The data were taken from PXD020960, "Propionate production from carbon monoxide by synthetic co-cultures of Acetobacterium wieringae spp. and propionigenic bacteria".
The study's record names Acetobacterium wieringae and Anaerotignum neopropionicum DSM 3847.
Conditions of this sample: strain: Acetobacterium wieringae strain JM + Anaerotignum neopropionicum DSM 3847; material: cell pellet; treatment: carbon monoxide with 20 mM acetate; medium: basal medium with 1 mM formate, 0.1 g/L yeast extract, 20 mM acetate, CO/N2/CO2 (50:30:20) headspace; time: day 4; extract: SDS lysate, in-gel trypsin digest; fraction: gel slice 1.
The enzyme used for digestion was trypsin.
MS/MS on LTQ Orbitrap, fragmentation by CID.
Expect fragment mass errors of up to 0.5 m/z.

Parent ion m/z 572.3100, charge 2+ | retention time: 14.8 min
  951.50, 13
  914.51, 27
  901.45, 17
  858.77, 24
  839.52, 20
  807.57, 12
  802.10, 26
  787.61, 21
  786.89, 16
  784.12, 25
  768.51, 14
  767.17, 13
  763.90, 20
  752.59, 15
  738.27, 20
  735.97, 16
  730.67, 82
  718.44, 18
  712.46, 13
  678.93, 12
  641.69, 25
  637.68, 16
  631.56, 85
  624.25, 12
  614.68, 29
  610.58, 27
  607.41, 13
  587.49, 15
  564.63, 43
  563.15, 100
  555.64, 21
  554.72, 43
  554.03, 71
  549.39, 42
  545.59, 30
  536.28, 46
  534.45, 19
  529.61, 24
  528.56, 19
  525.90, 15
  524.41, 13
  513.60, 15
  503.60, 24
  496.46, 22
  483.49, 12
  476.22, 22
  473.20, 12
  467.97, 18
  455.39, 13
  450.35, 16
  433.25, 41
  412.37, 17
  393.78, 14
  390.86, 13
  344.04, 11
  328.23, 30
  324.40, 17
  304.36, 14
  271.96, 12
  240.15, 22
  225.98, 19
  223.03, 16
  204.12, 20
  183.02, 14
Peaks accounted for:
563.15 precursor-18^2+
631.56 y5
730.67 y6
503.60 y4
858.77 y7
496.46 b5-17
513.60 b5
Proposed peptides:
  VGEQVQNTIR | 0.90
Modified residues: none; Precursor mass error: +0.9 ppm; Explained intensity: 23%; Cleavages seen: 4 of 9; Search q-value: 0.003; Neutral mass: 1142.605 Da; Residues whose order the peaks leave open: V1-E3, N7-R10